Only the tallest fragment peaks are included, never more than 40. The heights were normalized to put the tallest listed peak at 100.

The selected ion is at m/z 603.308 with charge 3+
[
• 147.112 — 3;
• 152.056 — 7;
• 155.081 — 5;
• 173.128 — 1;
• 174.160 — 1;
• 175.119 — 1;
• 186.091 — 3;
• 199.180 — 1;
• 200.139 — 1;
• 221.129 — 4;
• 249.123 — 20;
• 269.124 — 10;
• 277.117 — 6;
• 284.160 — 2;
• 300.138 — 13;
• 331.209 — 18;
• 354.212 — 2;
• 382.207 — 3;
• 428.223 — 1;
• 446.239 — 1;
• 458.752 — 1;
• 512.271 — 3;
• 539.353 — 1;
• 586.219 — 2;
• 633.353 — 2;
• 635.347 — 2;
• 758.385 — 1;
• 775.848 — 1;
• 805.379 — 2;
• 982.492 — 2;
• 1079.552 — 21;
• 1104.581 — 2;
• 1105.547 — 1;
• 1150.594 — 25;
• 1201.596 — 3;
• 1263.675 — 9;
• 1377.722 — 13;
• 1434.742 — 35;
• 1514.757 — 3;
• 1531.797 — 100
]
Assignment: FEPGNLAYVTGGRN(+0.98)VGR
Reliability: near certain, 98%
Could also be: none found
Modified residues: deamidation on N14
Elemental formula: C79H122N24O25
Theoretical neutral mass: 1806.9013 Da
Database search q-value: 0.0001
Identified fragments:
[
• 147.112 — 3 "?";
• 152.056 — 7 "?";
• 155.081 — 5 "internal PG";
• 173.128 — 1 "?";
• 174.160 — 1 "?";
• 175.119 — 1 "y1";
• 186.091 — 3 "?";
• 199.180 — 1 "?";
• 200.139 — 1 "?";
• 221.129 — 4 "?";
• 249.123 — 20 "a2";
• 269.124 — 10 "internal PGN";
• 277.117 — 6 "b2";
• 284.160 — 2 "?";
• 300.138 — 13 "?";
• 331.209 — 18 "y3";
• 354.212 — 2 "?";
• 382.207 — 3 "internal PGNL";
• 428.223 — 1 "y4-18";
• 446.239 — 1 "y4";
• 458.752 — 1 "y9(2+)";
• 512.271 — 3 "?";
• 539.353 — 1 "?";
• 586.219 — 2 "?";
• 633.353 — 2 "?";
• 635.347 — 2 "?";
• 758.385 — 1 "?";
• 775.848 — 1 "?";
• 805.379 — 2 "?";
• 982.492 — 2 "?";
• 1079.552 — 21 "y10";
• 1104.581 — 2 "?";
• 1105.547 — 1 "?";
• 1150.594 — 25 "y11";
• 1201.596 — 3 "?";
• 1263.675 — 9 "y12";
• 1377.722 — 13 "y13";
• 1434.742 — 35 "y14";
• 1514.757 — 3 "y15-17";
• 1531.797 — 100 "y15"
]

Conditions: Species of origin: Caenorhabditis elegans. RNA pulldown study to find proteins that read 5-methylcytosine (m5C) and its oxidised derivatives (hm5C, hm5Cm, f5C) in C. elegans. Biotinylated RNA baits carrying modified cytosines in single-strand, double-strand and loop contexts were incubated with whole-worm lysates from gravid adults, with beads-only and unmodified-C baits as controls, in biological triplicate. Experimental condition: material: whole worm lysate, RNA bait pulldown; time: gravid adult; medium: NGM plates with E. coli HB101. The proteins underwent trypsin digestion. Measured on Q Exactive. The software merged each recognised isotope cluster into one peak at charge 1.